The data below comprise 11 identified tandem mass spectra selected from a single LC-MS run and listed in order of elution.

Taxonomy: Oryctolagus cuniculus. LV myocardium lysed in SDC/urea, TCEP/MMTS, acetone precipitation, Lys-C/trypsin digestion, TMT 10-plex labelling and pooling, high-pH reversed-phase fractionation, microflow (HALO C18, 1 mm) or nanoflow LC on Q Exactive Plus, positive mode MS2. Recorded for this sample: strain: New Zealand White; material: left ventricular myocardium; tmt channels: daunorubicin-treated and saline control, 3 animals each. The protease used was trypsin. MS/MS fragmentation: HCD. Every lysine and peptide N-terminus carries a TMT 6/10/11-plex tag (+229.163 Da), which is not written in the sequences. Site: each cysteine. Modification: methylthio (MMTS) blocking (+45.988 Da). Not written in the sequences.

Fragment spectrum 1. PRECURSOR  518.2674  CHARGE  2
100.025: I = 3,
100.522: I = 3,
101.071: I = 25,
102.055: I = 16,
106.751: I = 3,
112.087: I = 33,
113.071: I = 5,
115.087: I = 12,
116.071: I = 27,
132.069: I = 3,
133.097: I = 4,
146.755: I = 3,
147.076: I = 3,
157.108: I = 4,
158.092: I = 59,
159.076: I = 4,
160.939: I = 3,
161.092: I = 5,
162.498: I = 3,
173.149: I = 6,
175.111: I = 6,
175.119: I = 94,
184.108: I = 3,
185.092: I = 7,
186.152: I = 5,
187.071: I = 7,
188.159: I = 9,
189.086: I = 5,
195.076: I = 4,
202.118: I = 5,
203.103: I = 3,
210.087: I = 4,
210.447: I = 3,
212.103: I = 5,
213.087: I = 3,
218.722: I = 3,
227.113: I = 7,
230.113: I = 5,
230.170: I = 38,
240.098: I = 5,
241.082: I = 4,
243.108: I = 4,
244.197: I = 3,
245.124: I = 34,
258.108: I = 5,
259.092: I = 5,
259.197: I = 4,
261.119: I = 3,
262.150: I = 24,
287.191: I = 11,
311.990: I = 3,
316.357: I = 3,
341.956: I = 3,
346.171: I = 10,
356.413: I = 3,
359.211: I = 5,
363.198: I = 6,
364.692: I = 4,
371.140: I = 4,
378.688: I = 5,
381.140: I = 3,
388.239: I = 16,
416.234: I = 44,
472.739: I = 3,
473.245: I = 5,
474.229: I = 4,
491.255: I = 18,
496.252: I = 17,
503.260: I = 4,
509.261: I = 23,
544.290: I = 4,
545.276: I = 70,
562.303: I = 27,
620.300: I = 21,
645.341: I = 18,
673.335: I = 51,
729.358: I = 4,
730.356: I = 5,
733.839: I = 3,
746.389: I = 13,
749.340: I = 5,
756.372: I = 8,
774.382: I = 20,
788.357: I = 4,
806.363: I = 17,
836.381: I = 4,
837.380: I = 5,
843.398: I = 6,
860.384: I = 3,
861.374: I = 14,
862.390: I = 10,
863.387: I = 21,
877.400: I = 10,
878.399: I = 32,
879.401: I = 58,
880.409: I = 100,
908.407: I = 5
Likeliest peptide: GEEQTSR (99%)
Elemental formula: C38[13C]4H71N12[15N]O17
Order not shown by the fragments: none
Peak assignments: imm. Q = 101.071, imm. E = 102.055, imm. R-NH3 = 112.087, y1-H2O+ = 157.108, y1-NH3+ = 158.092, int(TS-CO) = 161.092, y1+ = 175.119, int(TS) = 189.086, int(QT-CO) = 202.118, int(QT-H2O) = 212.103, int(QT) = 230.113, whole tag = 230.170, int(EQ-H2O) = 240.098, int(EE-H2O) = 241.082, y2-NH3+ = 245.124, int(EQ) = 258.108, int(EE) = 259.092, a1+ = 259.197, y2+ = 262.150, b1+ = 287.191, y3-NH3+ = 346.171, y3+ = 363.198, a2+ = 388.239, b2+ = 416.234, y4-H2O+ = 473.245, y4-NH3+ = 474.229, y4+ = 491.255, parent-H2O++ = 509.261, b3+ = 545.276, y5+ = 620.300, a4+ = 645.341, b4+ = 673.335, a5+ = 746.389, y6+ = 749.340, b5-H2O+ = 756.372, b5+ = 774.382, b6-H2O+ = 843.398

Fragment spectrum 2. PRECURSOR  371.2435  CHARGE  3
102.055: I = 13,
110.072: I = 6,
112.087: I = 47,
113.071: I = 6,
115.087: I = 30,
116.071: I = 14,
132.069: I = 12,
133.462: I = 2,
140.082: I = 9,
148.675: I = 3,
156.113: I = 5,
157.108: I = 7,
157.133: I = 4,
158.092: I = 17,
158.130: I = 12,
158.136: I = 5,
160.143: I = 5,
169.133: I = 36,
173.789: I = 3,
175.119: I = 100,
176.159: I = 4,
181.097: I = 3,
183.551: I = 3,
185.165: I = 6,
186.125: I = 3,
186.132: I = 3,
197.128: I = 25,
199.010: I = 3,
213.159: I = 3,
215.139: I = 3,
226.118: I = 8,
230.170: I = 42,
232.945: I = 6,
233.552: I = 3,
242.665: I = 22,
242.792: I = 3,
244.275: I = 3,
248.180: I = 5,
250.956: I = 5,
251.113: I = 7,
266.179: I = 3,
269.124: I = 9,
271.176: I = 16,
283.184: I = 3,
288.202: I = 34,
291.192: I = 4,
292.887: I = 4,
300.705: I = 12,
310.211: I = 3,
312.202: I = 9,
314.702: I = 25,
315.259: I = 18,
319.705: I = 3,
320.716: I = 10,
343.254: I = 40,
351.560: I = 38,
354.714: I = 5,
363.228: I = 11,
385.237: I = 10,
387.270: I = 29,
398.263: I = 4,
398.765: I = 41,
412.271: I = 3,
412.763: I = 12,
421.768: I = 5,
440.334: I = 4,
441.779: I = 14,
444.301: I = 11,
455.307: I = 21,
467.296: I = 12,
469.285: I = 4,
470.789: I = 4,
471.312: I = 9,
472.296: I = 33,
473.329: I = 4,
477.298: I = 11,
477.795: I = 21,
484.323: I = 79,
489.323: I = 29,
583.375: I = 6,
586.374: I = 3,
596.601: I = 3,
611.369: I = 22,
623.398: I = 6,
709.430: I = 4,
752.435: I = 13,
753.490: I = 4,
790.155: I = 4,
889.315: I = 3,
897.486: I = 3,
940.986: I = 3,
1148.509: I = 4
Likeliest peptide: LERPVIR (99%)
Elemental formula: C47[13C]4H91N14[15N]O12
Order not shown by the fragments: none
Peak assignments: imm. E = 102.055, imm. R-NH3 = 112.087, y1-H2O+ = 157.108, y1-NH3+ = 158.092, int(PV-CO) = 169.133, y1+ = 175.119, int(VI-CO) = 185.165, int(PV) = 197.128, int(VI) = 213.159, whole tag = 230.170, y4++ = 242.665, y2-NH3+ = 271.176, y2+ = 288.202, int(PVI) = 310.211, y5-NH3++ = 312.202, b3++ = 314.702, a1+ = 315.259, y5++ = 320.716, b1+ = 343.254, b4-NH3++ = 354.714, b4++ = 363.228, y6++ = 385.237, y3+ = 387.270, b5++ = 412.763, a2+ = 444.301, y4-NH3+ = 467.296, b2+ = 472.296, y4+ = 484.323, b3-NH3+ = 611.369, y5-NH3+ = 623.398, y6-NH3+ = 752.435

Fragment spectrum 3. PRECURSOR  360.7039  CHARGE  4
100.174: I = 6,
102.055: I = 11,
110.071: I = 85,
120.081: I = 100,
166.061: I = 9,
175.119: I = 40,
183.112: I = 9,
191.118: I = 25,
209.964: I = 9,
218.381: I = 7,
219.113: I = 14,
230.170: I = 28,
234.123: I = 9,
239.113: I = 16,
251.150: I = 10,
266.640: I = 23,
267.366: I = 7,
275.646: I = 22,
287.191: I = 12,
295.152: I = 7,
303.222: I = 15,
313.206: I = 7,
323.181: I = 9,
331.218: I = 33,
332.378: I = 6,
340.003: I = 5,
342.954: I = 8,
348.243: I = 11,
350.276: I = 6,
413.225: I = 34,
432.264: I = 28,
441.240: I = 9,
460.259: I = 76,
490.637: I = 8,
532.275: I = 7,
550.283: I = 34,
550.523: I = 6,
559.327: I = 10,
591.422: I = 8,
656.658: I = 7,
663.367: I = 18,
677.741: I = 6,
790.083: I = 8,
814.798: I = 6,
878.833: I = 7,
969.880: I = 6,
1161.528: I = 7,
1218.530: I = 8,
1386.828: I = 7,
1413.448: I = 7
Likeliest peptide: TEVAFLHTHR (99%)
Elemental formula: C62[13C]4H103N18[15N]O17
Order not shown by the fragments: A4-F5, T8-H9
Peak assignments: imm. E = 102.055, imm. H = 110.071, imm. F = 120.081, y1+ = 175.119, int(AF-CO) = 191.118, int(AF) = 219.113, whole tag = 230.170, int(HT) = 239.113, int(LH) = 251.150, y4-H2O++ = 266.640, y4++ = 275.646, y2-NH3+ = 295.152, a1+ = 303.222, y5-H2O++ = 323.181, b1+ = 331.218, y3+ = 413.225, a2+ = 432.264, y7++ = 441.240, b2+ = 460.259, y4-H2O+ = 532.275, y4+ = 550.283, b3+ = 559.327, y5+ = 663.367

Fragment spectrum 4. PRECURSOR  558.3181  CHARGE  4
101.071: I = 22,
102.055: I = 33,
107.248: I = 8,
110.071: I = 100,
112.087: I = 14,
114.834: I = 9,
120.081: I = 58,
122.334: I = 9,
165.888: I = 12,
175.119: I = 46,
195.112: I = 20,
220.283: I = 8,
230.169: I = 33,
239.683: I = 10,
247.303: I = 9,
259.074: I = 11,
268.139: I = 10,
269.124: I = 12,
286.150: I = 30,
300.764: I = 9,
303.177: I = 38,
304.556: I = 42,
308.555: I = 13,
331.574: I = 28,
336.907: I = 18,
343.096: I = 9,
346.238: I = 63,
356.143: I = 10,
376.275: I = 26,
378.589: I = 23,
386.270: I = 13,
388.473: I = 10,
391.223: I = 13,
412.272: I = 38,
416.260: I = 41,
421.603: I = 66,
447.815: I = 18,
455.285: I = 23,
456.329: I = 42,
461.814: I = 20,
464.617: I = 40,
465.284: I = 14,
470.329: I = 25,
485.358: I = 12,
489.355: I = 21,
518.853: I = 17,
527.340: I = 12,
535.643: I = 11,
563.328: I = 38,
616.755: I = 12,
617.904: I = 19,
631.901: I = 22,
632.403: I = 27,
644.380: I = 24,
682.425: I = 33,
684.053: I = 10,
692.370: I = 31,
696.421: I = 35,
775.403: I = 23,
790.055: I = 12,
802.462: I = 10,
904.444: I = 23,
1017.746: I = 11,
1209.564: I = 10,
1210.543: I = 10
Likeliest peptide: RKPVPPEEM[Oxidation]EFIQR (99%)
Elemental formula: C94[13C]8H166N24[15N]2O27S
Order not shown by the fragments: K2-V4
Peak assignments: imm. Q = 101.071, imm. E = 102.055, imm. R-NH3 = 112.087, imm. F = 120.081, y1+ = 175.119, whole tag = 230.169, y2-NH3+ = 286.150, y2+ = 303.177, b5+++ = 346.238, int(PEE) = 356.143, b6+++ = 378.589, b1+ = 386.270, y3+ = 416.260, b7+++ = 421.603, b4-NH3++ = 461.814, b8+++ = 464.617, b4++ = 470.329, b5++ = 518.853, y4+ = 563.328, b7++ = 631.901, b7++ iso1 = 632.403, y5+ = 692.370, b8++ = 696.421, y6-CH4SO+ = 775.403, y7-CH4SO+ = 904.444

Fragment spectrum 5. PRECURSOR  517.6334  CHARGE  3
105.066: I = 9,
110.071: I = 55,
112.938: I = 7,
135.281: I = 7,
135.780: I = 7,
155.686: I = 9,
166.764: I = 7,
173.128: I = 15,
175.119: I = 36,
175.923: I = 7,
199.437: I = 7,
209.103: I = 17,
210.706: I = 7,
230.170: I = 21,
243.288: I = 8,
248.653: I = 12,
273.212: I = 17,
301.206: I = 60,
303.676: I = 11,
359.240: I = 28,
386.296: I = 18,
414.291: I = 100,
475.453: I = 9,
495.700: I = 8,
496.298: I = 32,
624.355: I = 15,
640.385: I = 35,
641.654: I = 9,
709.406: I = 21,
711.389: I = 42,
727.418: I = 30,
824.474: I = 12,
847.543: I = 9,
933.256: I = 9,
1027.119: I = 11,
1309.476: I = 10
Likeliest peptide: ALPESLSQHALR (99%)
Elemental formula: C65[13C]4H116N19[15N]O20
Order not shown by the fragments: P3-E4, A10-L11
Peak assignments: imm. H = 110.071, y1+ = 175.119, int(HA) = 209.103, whole tag = 230.170, y4++ = 248.653, a1+ = 273.212, b1+ = 301.206, y3+ = 359.240, a2+ = 386.296, b2+ = 414.291, y4+ = 496.298, y5+ = 624.355, b4+ = 640.385, b5-H2O+ = 709.406, y6+ = 711.389, b5+ = 727.418, y7+ = 824.474

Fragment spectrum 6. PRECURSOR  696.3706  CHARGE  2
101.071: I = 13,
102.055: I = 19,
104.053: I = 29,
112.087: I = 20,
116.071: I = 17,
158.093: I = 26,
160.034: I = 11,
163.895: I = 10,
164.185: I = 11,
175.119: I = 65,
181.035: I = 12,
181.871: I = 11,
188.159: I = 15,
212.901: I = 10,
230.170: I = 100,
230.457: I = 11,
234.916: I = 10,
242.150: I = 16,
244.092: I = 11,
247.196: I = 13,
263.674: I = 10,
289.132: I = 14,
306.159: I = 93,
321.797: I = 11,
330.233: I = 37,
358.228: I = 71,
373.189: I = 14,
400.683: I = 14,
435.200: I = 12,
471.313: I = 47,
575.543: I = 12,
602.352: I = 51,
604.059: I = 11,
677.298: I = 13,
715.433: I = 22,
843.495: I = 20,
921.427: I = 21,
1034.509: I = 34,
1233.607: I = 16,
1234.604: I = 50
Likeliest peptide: QLMLQNEMR (99%)
Elemental formula: C55[13C]4H103N16[15N]O17S2
Order not shown by the fragments: none
Peak assignments: imm. Q = 101.071, imm. E = 102.055, imm. M = 104.053, imm. R-NH3 = 112.087, y1-NH3+ = 158.093, y1+ = 175.119, whole tag = 230.170, int(LQ) = 242.150, int(NE) = 244.092, y2-NH3+ = 289.132, y2+ = 306.159, a1+ = 330.233, b1+ = 358.228, int(MLQ) = 373.189, y3+ = 435.200, b2+ = 471.313, b3+ = 602.352, y5+ = 677.298, b4+ = 715.433, b5+ = 843.495, y7+ = 921.427, y8+ = 1034.509

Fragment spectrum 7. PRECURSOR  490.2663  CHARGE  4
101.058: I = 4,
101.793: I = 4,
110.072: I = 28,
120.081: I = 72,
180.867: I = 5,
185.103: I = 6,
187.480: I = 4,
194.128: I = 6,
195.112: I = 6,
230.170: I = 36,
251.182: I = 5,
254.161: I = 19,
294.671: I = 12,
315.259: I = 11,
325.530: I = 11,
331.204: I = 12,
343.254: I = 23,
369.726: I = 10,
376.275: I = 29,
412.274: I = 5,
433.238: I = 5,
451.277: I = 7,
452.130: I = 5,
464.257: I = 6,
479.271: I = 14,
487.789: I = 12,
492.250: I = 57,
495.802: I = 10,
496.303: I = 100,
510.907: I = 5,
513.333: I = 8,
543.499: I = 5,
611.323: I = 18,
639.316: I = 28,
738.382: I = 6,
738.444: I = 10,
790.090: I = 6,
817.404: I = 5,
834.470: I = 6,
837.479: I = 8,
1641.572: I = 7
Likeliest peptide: ICFVNDPRPQHK (99%)
Elemental formula: C81[13C]8H142N22[15N]2O21S2
Order not shown by the fragments: N5-D6, P7-R8, P9-Q10
Peak assignments: imm. H = 110.072, imm. F = 120.081, whole tag = 230.170, int(PR) = 254.161, a1+ = 315.259, y6+++ = 331.204, b1+ = 343.254, y4++ = 369.726, y1+ = 376.275, a2+ = 464.257, int(PRPQ) = 479.271, y6-NH3++ = 487.789, b2+ = 492.250, y6++ = 496.303, y2+ = 513.333, a3+ = 611.323, b3+ = 639.316, b4+ = 738.382, y4+ = 738.444

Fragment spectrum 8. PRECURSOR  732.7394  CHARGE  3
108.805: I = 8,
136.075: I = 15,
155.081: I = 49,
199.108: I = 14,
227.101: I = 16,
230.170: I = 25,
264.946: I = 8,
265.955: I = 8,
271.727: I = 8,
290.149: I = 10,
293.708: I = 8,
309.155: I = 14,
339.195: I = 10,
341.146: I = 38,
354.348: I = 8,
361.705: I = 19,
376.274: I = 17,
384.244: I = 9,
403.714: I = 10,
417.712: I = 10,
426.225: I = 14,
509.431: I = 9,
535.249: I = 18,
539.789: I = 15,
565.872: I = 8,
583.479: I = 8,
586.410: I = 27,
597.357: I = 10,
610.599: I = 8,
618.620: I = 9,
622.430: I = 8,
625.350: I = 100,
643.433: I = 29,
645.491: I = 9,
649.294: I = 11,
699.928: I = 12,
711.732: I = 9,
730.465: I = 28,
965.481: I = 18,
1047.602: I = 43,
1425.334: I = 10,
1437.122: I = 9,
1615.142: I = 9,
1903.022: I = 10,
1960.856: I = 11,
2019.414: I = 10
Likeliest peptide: SPPNPENIAPGYSGPLK (90%)
Elemental formula: C94[13C]8H160N22[15N]2O29
Order not shown by the fragments: S1-N4, P5-N7, I8-A9, P10-Y12, P15-L16
Peak assignments: imm. Y = 136.075, whole tag = 230.170, y3++ = 293.708, int(PPN) = 309.155, int(NPE) = 341.146, y1+ = 376.274, int(PPNPE) = 535.249, y3+ = 586.410, a4+ = 597.357, b4+ = 625.350, y4+ = 643.433, int(PPNPEN) = 649.294, y5+ = 730.465, b7+ = 965.481, y8+ = 1047.602

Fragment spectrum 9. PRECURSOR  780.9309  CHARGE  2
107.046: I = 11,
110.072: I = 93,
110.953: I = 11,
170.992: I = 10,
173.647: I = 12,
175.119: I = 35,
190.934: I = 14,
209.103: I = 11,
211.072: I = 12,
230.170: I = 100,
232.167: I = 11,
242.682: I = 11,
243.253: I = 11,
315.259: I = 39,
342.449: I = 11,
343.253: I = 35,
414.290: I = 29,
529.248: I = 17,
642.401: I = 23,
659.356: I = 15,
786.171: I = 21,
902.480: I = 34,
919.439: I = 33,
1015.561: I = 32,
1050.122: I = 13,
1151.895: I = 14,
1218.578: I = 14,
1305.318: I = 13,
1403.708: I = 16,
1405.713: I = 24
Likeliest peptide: LALDMEIHAYR (90%)
Elemental formula: C67[13C]4H114N17[15N]O19S
Order not shown by the fragments: L3-D4, M5-E6, H8-Y10
Peak assignments: imm. H = 110.072, y1+ = 175.119, int(HA) = 209.103, whole tag = 230.170, a1+ = 315.259, b1+ = 343.253, b2+ = 414.290, y4-NH3+ = 529.248, b4+ = 642.401, y5+ = 659.356, b6+ = 902.480, y7+ = 919.439, b7+ = 1015.561, y10+ = 1218.578

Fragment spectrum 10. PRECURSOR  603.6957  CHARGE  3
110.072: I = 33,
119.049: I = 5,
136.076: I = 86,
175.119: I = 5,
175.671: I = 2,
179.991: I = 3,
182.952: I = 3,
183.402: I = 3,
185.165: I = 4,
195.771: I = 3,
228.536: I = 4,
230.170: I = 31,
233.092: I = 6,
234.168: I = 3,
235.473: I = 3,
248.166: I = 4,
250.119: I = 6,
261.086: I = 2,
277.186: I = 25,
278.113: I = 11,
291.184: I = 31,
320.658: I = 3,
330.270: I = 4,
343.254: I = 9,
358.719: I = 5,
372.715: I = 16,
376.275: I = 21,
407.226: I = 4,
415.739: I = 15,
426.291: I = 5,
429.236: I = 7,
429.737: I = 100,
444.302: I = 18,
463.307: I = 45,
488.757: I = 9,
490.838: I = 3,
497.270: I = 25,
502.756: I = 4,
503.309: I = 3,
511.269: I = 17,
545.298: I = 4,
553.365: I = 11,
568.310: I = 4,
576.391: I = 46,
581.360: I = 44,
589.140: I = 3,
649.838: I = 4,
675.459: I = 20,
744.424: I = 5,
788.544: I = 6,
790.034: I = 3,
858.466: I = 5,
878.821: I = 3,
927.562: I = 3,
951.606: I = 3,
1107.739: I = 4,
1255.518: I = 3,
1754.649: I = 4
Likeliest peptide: ITHYNYLVLSK (99%)
Elemental formula: C80[13C]8H139N17[15N]2O21
Order not shown by the fragments: none
Peak assignments: imm. H = 110.072, imm. Y = 136.076, whole tag = 230.170, int(YN-CO) = 250.119, int(YN) = 278.113, b3++ = 291.184, b1+ = 343.254, b4++ = 372.715, y1+ = 376.275, b2-H2O+ = 426.291, b5++ = 429.737, b2+ = 444.302, y2+ = 463.307, b6-NH3++ = 502.756, b6++ = 511.269, a3+ = 553.365, y3+ = 576.391, b3+ = 581.360, y4+ = 675.459, b4+ = 744.424, y5+ = 788.544, b5+ = 858.466, y6+ = 951.606

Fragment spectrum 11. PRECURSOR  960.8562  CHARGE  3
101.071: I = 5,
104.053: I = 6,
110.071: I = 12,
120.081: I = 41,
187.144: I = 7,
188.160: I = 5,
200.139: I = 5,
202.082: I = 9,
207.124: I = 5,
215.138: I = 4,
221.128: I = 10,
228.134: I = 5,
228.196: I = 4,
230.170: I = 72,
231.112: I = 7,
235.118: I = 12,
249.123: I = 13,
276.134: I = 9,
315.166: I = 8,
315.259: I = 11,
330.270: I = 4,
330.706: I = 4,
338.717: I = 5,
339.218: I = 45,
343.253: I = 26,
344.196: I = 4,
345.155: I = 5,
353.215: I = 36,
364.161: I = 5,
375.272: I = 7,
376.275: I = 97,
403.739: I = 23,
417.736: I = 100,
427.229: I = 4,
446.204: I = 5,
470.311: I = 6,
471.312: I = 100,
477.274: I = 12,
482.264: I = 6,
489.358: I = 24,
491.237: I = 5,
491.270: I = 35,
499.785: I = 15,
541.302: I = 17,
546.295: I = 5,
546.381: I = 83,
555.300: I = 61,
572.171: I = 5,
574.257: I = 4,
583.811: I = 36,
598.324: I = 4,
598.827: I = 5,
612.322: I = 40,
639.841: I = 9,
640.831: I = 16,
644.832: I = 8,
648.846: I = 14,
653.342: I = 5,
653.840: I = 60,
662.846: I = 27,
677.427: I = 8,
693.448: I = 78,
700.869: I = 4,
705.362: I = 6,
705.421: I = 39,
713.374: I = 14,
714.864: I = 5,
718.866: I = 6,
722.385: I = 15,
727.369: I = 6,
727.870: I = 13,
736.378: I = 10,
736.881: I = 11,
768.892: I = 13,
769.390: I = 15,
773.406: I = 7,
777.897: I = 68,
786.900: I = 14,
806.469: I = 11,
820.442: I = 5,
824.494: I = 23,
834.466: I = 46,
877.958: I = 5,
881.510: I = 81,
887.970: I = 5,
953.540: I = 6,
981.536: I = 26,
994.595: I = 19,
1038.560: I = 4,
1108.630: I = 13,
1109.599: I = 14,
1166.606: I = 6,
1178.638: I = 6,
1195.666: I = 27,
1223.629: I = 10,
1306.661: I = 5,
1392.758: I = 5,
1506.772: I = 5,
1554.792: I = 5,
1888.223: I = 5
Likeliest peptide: LQPHEFQGGTFTISNLGMFGIK (99%)
Elemental formula: C127[13C]8H208N30[15N]2O35S
Order not shown by the fragments: P3-H4
Peak assignments: imm. Q = 101.071, imm. M = 104.053, imm. H = 110.071, imm. F = 120.081, int(TI-CO) = 187.144, int(NL-CO) = 200.139, int(SN) = 202.082, int(PH-CO) = 207.124, int(TI) = 215.138, int(TF-CO) = 221.128, int(NL) = 228.134, whole tag = 230.170, int(TF-H2O) = 231.112, int(PH) = 235.118, int(TF) = 249.123, int(FQ) = 276.134, int(ISN) = 315.166, a1+ = 315.259, y4-NH3++ = 338.717, b1+ = 343.253, b4++ = 353.215, int(PHE) = 364.161, y1+ = 376.275, b5++ = 417.736, b2+ = 471.312, b6-H2O++ = 482.264, y2+ = 489.358, b6++ = 491.270, b7-H2O++ = 546.295, y3+ = 546.381, b7++ = 555.300, b8++ = 583.811, b9++ = 612.322, b10-H2O++ = 653.840, b10++ = 662.846, a4+ = 677.427, y4+ = 693.448, b4+ = 705.421, b11-H2O++ = 727.369, b11-NH3++ = 727.870, b11++ = 736.378, b11++ iso1 = 736.881, b12-H2O++ = 777.897, b12++ = 786.900, a5+ = 806.469, y5+ = 824.494, b5+ = 834.466, b14-H2O++ = 877.958, y6+ = 881.510, a6+ = 953.540, b6+ = 981.536, y7+ = 994.595, y8+ = 1108.630, b7+ = 1109.599, b8+ = 1166.606, y9-NH3+ = 1178.638, y9+ = 1195.666, b9+ = 1223.629, b10-H2O+ = 1306.661, b12-H2O+ = 1554.792